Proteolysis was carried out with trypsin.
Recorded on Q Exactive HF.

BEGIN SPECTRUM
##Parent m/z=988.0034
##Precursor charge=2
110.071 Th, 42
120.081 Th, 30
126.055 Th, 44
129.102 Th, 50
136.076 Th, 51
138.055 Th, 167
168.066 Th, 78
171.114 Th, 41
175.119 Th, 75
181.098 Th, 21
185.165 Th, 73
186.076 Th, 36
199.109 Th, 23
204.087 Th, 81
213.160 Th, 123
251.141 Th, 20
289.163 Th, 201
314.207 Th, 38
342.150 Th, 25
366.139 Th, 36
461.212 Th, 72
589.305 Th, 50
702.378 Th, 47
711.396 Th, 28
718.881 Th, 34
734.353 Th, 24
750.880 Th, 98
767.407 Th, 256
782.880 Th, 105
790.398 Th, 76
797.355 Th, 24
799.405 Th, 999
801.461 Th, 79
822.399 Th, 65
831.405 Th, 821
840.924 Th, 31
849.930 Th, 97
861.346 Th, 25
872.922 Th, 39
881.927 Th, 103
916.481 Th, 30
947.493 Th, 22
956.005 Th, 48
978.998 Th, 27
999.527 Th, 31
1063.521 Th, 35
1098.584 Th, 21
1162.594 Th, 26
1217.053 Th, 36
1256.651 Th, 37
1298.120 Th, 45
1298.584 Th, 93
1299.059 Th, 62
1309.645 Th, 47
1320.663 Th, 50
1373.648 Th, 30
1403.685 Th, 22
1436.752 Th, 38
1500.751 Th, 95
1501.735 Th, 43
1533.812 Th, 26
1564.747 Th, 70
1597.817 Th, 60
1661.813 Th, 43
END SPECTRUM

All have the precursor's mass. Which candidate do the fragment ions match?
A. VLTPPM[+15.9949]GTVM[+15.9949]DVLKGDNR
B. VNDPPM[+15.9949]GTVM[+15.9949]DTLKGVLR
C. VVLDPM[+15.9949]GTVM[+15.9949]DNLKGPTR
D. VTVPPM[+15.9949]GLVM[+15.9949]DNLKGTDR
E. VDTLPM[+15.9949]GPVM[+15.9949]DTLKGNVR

A = VLTPPM[+15.9949]GTVM[+15.9949]DVLKGDNR. Matching the b and y ions to the spectrum gives 17 for A, 1 for B, 1 for C, 1 for D and 1 for E.

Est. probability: 0.99
Assigned peaks: internal TP-CO 171.114, y1 175.119, internal TP-H2O 181.098, a2 185.165, internal TP 199.109, b2 213.160, y2 289.163, b3 314.207, internal PPM[+15.9949] 342.150, y4 461.212, y5 589.305, y13^2 734.353, y14-CH4SO^2 750.880, y14^2 782.880, y15-CH4SO^2 799.405, y7 801.461, y15-H2O^2 822.399, y15^2 831.405, y16-CH4SO^2 849.930, y16-H2O^2 872.922, y16^2 881.927, y8 916.481, precursor-CH4SO^2 956.005, precursor-H2O^2 978.998, y9-CH4SO 999.527, y9 1063.521, y10 1162.594, y12 1320.663, y14-CH4SO 1500.751, y14 1564.747, y15 1661.813